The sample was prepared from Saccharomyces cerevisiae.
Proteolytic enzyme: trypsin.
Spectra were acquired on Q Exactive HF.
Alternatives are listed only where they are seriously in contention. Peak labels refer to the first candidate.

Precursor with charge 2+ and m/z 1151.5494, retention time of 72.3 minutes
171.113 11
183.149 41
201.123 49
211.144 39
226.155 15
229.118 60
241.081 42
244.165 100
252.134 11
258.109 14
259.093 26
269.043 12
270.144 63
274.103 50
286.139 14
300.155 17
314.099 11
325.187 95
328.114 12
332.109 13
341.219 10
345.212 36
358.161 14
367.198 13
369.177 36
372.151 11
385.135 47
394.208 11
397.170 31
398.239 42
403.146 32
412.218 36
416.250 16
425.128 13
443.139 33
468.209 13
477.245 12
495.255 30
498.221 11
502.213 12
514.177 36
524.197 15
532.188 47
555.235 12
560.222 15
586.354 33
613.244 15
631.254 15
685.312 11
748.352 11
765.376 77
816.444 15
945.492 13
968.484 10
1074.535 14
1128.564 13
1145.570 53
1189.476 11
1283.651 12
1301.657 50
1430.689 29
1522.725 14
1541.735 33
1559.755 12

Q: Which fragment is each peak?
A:
mz,ion
244.165,y2 +PK
345.212,y3 +T
416.250,y4 +A
586.354,y6 +GI
816.444,y8 +TE
945.492,y9 +E
1074.535,y10 +E
1145.570,y11 +A
1301.657,y13 +GV
1430.689,y14 +E
229.118,b2 +VE
358.161,b3 +E
560.222,b5 +SD
631.254,b6 +A
226.155,y2-H2O
398.239,y4-H2O
1283.651,y13-H2O
1541.735,y15-NH3
613.244,b6-H2O
201.123,a2
252.134,internal ATP-H2O
270.144,internal ATP
274.103,internal SDA
286.139,internal EGV
300.155,internal DAI
314.099,internal ESD-H2O
332.109,internal ESD
403.146,internal ESDA

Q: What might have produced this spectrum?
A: VEESDAIQEGVAEETEGIATPK, probability 99%

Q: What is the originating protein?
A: tRNA(Thr) (cytosine(32)-N(3))-methyltransferase (ABP140, Q08641), residues 131 to 152.

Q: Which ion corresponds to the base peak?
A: At m/z 244.165: y2, corresponding to the last 2 residues (PK), charge 1+.

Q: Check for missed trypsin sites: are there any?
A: No site was missed.